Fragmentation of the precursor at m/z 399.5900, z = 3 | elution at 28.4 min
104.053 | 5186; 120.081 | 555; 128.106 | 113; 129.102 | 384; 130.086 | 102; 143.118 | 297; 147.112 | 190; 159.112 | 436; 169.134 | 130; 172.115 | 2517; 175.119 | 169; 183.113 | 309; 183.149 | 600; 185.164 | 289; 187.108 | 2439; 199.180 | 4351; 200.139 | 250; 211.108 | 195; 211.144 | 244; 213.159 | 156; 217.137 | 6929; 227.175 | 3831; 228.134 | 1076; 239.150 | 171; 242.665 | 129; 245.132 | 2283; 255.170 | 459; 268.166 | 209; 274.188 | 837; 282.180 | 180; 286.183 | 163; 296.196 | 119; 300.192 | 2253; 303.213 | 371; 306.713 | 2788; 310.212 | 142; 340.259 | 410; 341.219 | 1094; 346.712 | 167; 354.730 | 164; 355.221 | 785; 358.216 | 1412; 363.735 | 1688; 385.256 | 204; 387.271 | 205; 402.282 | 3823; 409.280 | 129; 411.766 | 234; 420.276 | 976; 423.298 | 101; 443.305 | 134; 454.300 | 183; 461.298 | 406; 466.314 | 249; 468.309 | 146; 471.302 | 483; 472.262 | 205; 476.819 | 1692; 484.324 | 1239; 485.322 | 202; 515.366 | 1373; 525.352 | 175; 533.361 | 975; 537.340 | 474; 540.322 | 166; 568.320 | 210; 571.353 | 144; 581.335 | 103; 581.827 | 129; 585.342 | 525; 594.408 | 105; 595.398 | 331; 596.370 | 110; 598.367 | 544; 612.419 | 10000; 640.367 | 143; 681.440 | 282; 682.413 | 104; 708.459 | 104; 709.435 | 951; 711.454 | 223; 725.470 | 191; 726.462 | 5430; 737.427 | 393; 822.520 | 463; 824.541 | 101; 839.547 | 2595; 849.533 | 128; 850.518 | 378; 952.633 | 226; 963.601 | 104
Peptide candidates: {"MLLLNPIVRK": 0.99}
Mass error: +0.6 ppm | Explained intensity: 78% | Precursor neutral mass: 1195.748 Da | Order taken from the database: none
Annotation: [(147.11, "y(1)"), (303.21, "y(2)"), (402.28, "y(3)"), (515.37, "y(4)"), (612.42, "y(5)"), (306.71, "y(5)^2"), (726.46, "y(6)"), (363.74, "y(6)^2"), (839.55, "y(7)"), (420.28, "y(7)^2"), (952.63, "y(8)"), (476.82, "y(8)^2"), (533.36, "y(9)^2"), (245.13, "b(2)"), (358.22, "b(3)"), (471.30, "b(4)"), (585.34, "b(5)"), (129.10, "y(1)-18"), (130.09, "y(1)-17"), (385.26, "y(3)-17"), (595.40, "y(5)-17"), (709.44, "y(6)-17"), (355.22, "y(6)-17^2"), (822.52, "y(7)-17"), (411.77, "y(7)-17^2"), (468.31, "y(8)-17^2"), (568.32, "b(5)-17"), (217.14, "a(2)"), (443.31, "a(4)"), (183.15, "internal PI-28"), (185.16, "internal IV-28"), (199.18, "internal LL-28"), (200.14, "internal LN-28"), (211.14, "internal PI"), (213.16, "internal IV"), (227.18, "internal LL"), (228.13, "internal LN"), (310.21, "internal PIV"), (340.26, "internal LLL"), (341.22, "internal LLN"), (454.30, "internal LLLN"), (466.31, "internal PIVR"), (104.05, "imm. M")]

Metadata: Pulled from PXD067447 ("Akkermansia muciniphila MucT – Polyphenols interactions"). The specimen is from Akkermansia muciniphila ATCC BAA-835. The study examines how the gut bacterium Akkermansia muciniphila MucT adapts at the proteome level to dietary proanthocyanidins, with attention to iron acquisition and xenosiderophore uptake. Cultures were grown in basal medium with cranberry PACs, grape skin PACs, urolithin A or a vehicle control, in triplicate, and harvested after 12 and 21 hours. Recorded for this sample: strain: MucT (ATCC BAA-835); material: cells; medium: basal medium; treatment: vehicle control; time: 21 h. Proteolysis was carried out with trypsin. Instrument used: Orbitrap Exploris 480. Fragmentation used: HCD.